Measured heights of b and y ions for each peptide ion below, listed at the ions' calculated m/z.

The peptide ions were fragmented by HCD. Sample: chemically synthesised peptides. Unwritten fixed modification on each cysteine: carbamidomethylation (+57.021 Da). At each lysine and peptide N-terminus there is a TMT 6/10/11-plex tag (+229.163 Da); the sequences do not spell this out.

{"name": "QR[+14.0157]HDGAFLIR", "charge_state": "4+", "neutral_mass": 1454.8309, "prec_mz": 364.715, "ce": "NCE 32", "mz": [908.490, 676.414, 619.393, 548.355, 528.283, 454.749, 419.230, 401.287, 390.719, 390.219, 358.229, 333.206, 303.502, 288.203, 279.822, 274.681, 264.676, 260.815, 222.473, 201.147, 175.119, 120.081], "rel": [3, 1, 2, 20, 14, 77, 89, 71, 64, 3, 2, 12, 1, 76, 24, 1, 8, 21, 3, 2, 42, 100], "label": ["b6", "y6", "y5", "y4", "b7 2+", "b6 2+", "b5 2+", "y3", "b4 2+", "b8 3+", "b1", "b3 2+", "b6 3+", "y2", "b5 3+", "y4 2+", "b2 2+", "b4 3+", "b3 3+", "y3 2+", "y1", "F immonium"]}

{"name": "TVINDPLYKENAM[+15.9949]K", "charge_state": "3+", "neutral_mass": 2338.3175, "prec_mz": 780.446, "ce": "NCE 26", "mz": [816.474, 784.450, 772.440, 751.953, 376.276], "rel": [7, 100, 80, 13, 7], "label": ["b10 2+", "y9 2+", "b5", "b9 2+", "y1"]}

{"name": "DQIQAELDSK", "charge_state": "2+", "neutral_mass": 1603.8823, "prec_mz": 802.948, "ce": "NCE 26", "mz": [1260.700, 1229.621, 1142.589, 1132.641, 1027.562, 1019.557, 914.478, 891.498, 820.461, 785.435, 714.398, 691.419, 586.340, 578.335, 473.256, 463.308, 376.276, 345.197], "rel": [13, 5, 59, 11, 10, 21, 20, 21, 14, 16, 24, 18, 27, 14, 24, 100, 11, 31], "label": ["y9", "b9", "b8", "y8", "b7", "y7", "b6", "y6", "y5", "b5", "b4", "y4", "b3", "y3", "b2", "y2", "y1", "b1"]}

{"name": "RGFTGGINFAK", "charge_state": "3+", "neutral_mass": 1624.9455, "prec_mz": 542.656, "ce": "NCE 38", "mz": [1032.579, 935.551, 918.536, 805.452, 748.430, 708.424, 691.409, 625.846, 594.381, 590.327, 516.793, 468.279, 459.772, 447.313, 403.230, 386.271, 376.276, 374.719, 346.208, 297.694, 295.684, 222.150, 193.639], "rel": [9, 2, 7, 24, 3, 27, 8, 3, 36, 11, 69, 3, 21, 100, 47, 5, 68, 6, 4, 3, 1, 3, 2], "label": ["b8", "y7", "b7", "b6", "b5", "y4", "b4", "b10 2+", "y3", "b9 2+", "b8 2+", "y7 2+", "b7 2+", "y2", "b6 2+", "b1", "y1", "b5 2+", "b4 2+", "y3 2+", "b3 2+", "b2 2+", "b1 2+"]}

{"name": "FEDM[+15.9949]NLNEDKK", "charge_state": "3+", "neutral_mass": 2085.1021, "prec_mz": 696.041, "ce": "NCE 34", "mz": [855.924, 733.534, 733.408, 659.890, 621.308, 602.869, 546.327, 506.281, 489.305, 424.784, 377.239, 376.276, 367.270], "rel": [4, 8, 12, 12, 40, 8, 8, 16, 8, 16, 12, 16, 100], "label": ["b10 2+", "y2", "y8 2+", "y7 2+", "b3", "y6 2+", "y5 2+", "b2", "y4 2+", "y3 2+", "b1", "y1", "y2 2+"]}

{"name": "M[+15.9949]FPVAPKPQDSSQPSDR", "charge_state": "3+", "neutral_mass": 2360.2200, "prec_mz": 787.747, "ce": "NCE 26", "mz": [1570.802, 1245.743, 1116.492, 1094.061, 993.018, 944.506, 919.484, 891.380, 880.476, 870.958, 836.960, 821.423, 793.444, 791.432, 785.905, 776.353, 735.931, 720.395, 689.321, 623.375, 621.327, 602.289, 558.749, 524.274, 474.231, 377.206, 290.146, 175.119], "rel": [4, 1, 35, 35, 29, 26, 53, 7, 5, 4, 3, 30, 89, 28, 100, 81, 7, 13, 4, 80, 1, 3, 8, 31, 18, 30, 2, 86], "label": ["y12", "b7", "y10", "b16 2+", "y16 2+", "b13 2+", "y15 2+", "y8", "b12 2+", "y14 2+", "b11 2+", "y13 2+", "b10 2+", "b5", "y12 2+", "y7", "b9 2+", "b4", "y6", "b7 2+", "b3", "y5", "y10 2+", "b2", "y4", "b1", "y2", "y1"]}

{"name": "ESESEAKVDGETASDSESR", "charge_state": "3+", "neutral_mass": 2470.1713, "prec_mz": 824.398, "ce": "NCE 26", "mz": [1252.529, 1153.460, 1149.037, 1105.521, 1056.990, 1041.000, 1038.433, 1013.474, 997.484, 981.412, 948.953, 939.970, 905.437, 896.454, 862.399, 860.936, 852.369, 840.916, 810.412, 805.397, 791.362, 751.322, 745.891, 717.380, 680.285, 662.319, 659.866, 610.332, 593.253, 575.287, 478.226, 446.245, 391.194, 359.213, 262.151, 175.119], "rel": [8, 12, 16, 21, 13, 6, 58, 2, 47, 2, 10, 5, 3, 9, 6, 9, 13, 14, 24, 5, 15, 5, 4, 100, 4, 4, 17, 24, 2, 11, 60, 4, 1, 16, 51, 15], "label": ["y12", "y11", "b18 2+", "b17 2+", "y18 2+", "b16 2+", "y10", "y17 2+", "b15 2+", "y9", "y16 2+", "b14 2+", "y15 2+", "b13 2+", "b6", "b12 2+", "y8", "y14 2+", "b11 2+", "y13 2+", "b5", "y7", "b10 2+", "b9 2+", "y6", "b4", "b8 2+", "b7 2+", "y5", "b3", "y4", "b2", "y3", "b1", "y2", "y1"]}

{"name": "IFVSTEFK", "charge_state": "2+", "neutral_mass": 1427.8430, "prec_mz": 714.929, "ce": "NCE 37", "mz": [1086.603, 1053.582, 939.535, 906.513, 840.466, 777.471, 753.434, 676.423, 652.387, 589.391, 523.344, 490.323, 376.276, 343.254], "rel": [78, 14, 41, 35, 80, 14, 29, 27, 24, 49, 57, 86, 47, 100], "label": ["y7", "b7", "y6", "b6", "y5", "b5", "y4", "b4", "y3", "b3", "y2", "b2", "y1", "b1"]}

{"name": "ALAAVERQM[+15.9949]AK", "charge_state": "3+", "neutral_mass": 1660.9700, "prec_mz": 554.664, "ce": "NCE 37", "mz": [784.477, 681.392, 655.434, 594.348, 556.366, 485.328, 470.793, 447.313, 439.758, 414.291, 376.276, 301.207], "rel": [50, 12, 62, 12, 100, 38, 50, 75, 12, 38, 50, 50], "label": ["b6", "y10 2+", "b5", "y3", "b4", "b3", "b7 2+", "y2", "y5 2+", "b2", "y1", "b1"]}

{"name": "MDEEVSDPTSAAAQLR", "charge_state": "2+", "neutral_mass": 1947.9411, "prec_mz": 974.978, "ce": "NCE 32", "mz": [1588.745, 1473.718, 1462.657, 1344.675, 1320.583, 1233.551, 1215.633, 1116.564, 1035.450, 1029.532, 920.423, 914.505, 833.391, 734.323, 716.405, 629.373, 605.280, 558.336, 487.299, 476.238, 416.262, 361.211, 288.203, 175.119], "rel": [2, 3, 1, 2, 4, 1, 4, 8, 64, 4, 6, 100, 12, 20, 3, 2, 10, 3, 2, 32, 2, 11, 2, 15], "label": ["y15", "y14", "b12", "y13", "b10", "b9", "y12", "y11", "b7", "y10", "b6", "y9", "b5", "b4", "y7", "y6", "b3", "y5", "y4", "b2", "y3", "b1", "y2", "y1"]}

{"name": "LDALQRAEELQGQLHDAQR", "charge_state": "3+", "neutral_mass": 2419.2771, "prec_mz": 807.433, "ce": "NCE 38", "mz": [1553.849, 1494.729, 1423.692, 1368.768, 1294.650, 1255.684, 1165.607, 1052.523, 1039.522, 1024.042, 982.009, 946.490, 924.465, 897.999, 867.443, 841.457, 777.428, 770.461, 748.917, 739.385, 684.888, 642.402, 628.346, 626.300, 563.825, 529.318, 499.303, 489.242, 463.785, 458.281, 374.215, 343.254, 313.654, 303.178, 175.119], "rel": [3, 5, 3, 3, 8, 4, 9, 11, 4, 4, 7, 2, 17, 3, 4, 23, 14, 20, 13, 11, 9, 41, 21, 17, 8, 51, 2, 19, 7, 66, 100, 19, 3, 9, 67], "label": ["b12", "y13", "y12", "b10", "y11", "b9", "y10", "y9", "y18 2+", "b16 2+", "y17 2+", "y16 2+", "y8", "b14 2+", "y7", "b13 2+", "b12 2+", "b5", "b11 2+", "y6", "b10 2+", "b4", "b9 2+", "y5", "b8 2+", "b3", "b7 2+", "y4", "b6 2+", "b2", "y3", "b1", "y5 2+", "y2", "y1"]}